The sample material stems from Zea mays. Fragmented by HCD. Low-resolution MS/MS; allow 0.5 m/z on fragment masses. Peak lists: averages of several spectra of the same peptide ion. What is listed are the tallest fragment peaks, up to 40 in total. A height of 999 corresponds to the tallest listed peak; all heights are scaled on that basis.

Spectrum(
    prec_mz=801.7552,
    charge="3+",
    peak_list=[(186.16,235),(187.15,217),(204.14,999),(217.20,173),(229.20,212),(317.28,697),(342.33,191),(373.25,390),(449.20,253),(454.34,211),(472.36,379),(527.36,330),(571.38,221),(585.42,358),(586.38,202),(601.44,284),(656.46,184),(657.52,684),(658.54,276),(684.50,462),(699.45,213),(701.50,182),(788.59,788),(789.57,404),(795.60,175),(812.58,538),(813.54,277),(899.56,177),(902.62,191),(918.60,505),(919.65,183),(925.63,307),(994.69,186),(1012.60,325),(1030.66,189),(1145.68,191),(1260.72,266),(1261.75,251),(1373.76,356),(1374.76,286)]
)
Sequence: LKVEDVQLSMDDLEMIQVIGK
Certainty: 99%
Could also be: nothing close
Modified residues: none
Matched intensity: 69%
Cleavages seen: 11 of 20
Residues the ladder does not order: L1-D5, L13-E14, I16-V18, G20-K21
Annotation: 186.16 y2-18, 204.14 y2, 317.28 y3, 527.36 y5-17, 585.42 b5, 656.46 a6, 657.52 y6, 658.54 y6+i, 684.50 b6, 788.59 y7, 789.57 y7+i, 795.60 b7-17, 812.58 b7, 813.54 b7+i, 899.56 y8-18, 925.63 b8, 994.69 b17^2 or b9-18, 1012.60 b9, 1030.66 y9, 1145.68 y10 or y20^2, 1260.72 y11, 1261.75 y11+i, 1373.76 b12, 1374.76 b12+i